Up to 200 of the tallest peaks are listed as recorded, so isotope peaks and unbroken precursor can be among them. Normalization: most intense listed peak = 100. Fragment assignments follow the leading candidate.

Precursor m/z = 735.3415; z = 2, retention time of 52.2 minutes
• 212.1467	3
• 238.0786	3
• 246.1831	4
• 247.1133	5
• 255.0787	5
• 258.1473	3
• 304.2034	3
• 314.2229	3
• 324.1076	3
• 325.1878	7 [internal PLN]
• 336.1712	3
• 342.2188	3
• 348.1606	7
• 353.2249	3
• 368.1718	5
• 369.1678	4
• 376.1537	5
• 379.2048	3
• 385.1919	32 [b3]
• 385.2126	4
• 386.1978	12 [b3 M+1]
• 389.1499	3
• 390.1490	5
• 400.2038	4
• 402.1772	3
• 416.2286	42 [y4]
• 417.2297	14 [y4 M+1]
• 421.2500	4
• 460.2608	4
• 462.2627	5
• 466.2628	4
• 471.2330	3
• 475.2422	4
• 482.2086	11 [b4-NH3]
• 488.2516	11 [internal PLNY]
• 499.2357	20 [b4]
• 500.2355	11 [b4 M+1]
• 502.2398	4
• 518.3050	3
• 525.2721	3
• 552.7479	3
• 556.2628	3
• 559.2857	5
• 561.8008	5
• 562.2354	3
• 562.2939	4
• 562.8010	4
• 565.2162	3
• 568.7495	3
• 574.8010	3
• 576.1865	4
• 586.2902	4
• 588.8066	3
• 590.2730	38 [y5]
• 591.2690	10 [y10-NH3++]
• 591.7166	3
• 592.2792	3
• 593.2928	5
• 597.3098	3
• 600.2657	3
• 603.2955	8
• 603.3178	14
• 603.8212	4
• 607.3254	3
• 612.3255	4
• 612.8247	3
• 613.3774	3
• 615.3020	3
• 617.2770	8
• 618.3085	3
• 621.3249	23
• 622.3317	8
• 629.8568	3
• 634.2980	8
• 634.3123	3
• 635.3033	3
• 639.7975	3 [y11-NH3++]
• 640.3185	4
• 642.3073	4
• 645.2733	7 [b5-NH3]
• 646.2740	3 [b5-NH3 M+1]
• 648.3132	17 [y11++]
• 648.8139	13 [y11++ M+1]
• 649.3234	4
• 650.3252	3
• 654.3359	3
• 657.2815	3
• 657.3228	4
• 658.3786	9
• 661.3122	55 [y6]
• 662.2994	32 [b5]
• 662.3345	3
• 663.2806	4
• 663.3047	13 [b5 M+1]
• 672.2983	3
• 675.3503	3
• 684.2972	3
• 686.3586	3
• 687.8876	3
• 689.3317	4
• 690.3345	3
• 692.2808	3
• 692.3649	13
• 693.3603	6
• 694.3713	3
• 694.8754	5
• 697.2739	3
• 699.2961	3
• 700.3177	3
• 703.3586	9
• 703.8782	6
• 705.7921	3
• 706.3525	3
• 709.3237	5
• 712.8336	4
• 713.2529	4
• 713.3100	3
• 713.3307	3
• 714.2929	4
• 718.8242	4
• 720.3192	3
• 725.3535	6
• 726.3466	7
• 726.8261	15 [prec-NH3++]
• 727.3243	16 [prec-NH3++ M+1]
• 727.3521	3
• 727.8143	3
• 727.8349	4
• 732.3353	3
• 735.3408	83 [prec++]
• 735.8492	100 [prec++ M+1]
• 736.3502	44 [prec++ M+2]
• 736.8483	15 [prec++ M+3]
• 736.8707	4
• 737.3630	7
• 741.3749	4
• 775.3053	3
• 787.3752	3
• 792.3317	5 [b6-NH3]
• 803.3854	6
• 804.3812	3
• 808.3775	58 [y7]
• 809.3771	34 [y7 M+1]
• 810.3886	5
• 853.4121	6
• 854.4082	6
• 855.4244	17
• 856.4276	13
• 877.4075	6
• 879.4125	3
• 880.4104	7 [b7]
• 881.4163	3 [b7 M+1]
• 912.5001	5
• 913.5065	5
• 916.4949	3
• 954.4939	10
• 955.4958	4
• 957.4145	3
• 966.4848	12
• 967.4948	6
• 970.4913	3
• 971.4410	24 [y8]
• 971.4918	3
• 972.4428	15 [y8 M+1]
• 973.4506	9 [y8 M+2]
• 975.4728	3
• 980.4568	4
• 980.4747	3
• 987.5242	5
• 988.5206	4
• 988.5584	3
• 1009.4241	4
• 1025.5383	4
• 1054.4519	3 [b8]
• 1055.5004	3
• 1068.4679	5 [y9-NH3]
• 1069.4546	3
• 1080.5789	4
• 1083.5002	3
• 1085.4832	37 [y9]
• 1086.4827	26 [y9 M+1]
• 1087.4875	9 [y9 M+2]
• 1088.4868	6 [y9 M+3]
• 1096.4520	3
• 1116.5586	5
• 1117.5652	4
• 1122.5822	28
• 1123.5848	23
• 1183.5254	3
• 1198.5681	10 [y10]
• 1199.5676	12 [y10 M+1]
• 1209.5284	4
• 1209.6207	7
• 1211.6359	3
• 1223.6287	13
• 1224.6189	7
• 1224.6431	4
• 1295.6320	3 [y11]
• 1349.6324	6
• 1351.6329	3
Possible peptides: {"C(+71.04)PLNYFAC(+71.04)PSGR": 0.99}
Formula: C64H96N18O18S2
Bond coverage: 8 of 11
Protein match: Prolow-density lipoprotein receptor-related protein 1 (LRP1, Q07954)
Taxon: Homo sapiens
Order taken from the database: P9-R12
Probably co-isolated: VM(+15.99)TPAVYAPYDVK, 2+, precursor 735.37. Ions: 246.18 y2 | 247.11 b2 | 348.16 b3 | 621.32 y5 | 692.36 y6 | 855.42 y7 | 954.49 y8 | 1025.54 y9 | 1122.58 y10 | 1223.63 y11

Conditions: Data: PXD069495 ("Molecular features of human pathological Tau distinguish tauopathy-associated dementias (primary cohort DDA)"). Taxon: Homo sapiens. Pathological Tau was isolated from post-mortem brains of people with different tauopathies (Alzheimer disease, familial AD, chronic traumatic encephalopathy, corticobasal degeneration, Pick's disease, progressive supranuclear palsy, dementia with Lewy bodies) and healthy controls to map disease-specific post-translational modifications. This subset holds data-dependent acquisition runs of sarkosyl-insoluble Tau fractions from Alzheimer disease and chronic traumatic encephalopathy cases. The sample: material: cerebral cortex; clinical group: Alzheimer disease; extract: sarkosyl-insoluble fraction. Proteins were subjected to digestion with trypsin. Instrument: timsTOF Pro.